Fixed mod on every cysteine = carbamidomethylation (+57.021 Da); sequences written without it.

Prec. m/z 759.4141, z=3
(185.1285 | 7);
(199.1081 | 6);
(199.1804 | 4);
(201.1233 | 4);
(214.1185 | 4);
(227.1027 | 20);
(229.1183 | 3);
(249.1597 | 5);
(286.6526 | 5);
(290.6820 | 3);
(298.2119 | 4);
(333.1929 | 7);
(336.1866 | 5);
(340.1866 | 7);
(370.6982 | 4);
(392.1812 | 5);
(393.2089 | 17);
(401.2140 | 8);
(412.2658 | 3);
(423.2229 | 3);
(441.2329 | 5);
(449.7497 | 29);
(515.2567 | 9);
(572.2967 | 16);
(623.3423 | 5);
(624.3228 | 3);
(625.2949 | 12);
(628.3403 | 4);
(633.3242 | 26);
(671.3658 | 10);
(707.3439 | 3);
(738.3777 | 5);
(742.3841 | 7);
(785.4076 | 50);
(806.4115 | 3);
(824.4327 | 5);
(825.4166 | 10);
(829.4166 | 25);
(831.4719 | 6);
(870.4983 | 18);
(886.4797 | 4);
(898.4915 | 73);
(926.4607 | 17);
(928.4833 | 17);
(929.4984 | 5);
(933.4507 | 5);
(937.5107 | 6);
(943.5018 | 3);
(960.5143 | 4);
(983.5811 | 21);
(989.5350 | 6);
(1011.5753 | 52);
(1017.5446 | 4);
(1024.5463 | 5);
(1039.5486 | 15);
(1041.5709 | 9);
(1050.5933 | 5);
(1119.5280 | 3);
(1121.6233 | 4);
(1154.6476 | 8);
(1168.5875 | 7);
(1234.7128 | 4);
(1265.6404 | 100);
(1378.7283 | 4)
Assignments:
333.1929 y2
625.2949 y4
738.3777 y5
825.4166 y6
926.4607 y7
1039.5486 y8
1168.5875 y9
1265.6404 y10
633.3242 y10++
1378.7283 y11
412.2658 b4
572.2967 b5
286.6526 b5++
671.3658 b6
336.1866 b6++
785.4076 b7
393.2089 b7++
898.4915 b8
449.7497 b8++
1011.5753 b9
624.3228 y10-H2O++
441.2329 b8-NH3++
870.4983 a8
983.5811 a9
185.1285 internal LA
199.1081 internal PQ(+0.98)-CO
201.1233 internal SI
214.1185 internal VN
227.1027 internal PQ(+0.98)
340.1866 internal IPQ(+0.98)
Proposed peptides:
#1 RLAACVNLIPQ(+0.98)ITSIYEWK: firm, 99%
Elemental formula: C104H166N26O29S
Mass error: +7.5 ppm
Share of listed intensity explained: 74%
Cleavages seen: 13 of 18
Source protein: Protein CutA (CUTA, O60888)
Taxon: Homo sapiens

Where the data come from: The biological source of the sample is Homo sapiens. Sample details: run type: fraction series; material: cell lysate tryptic digest; method: 2D SCX-RP UHPLC-MS/MS, long gradients; fraction: SCX 100 mM salt step. The proteins were cleaved with trypsin. Ions fragmented via HCD.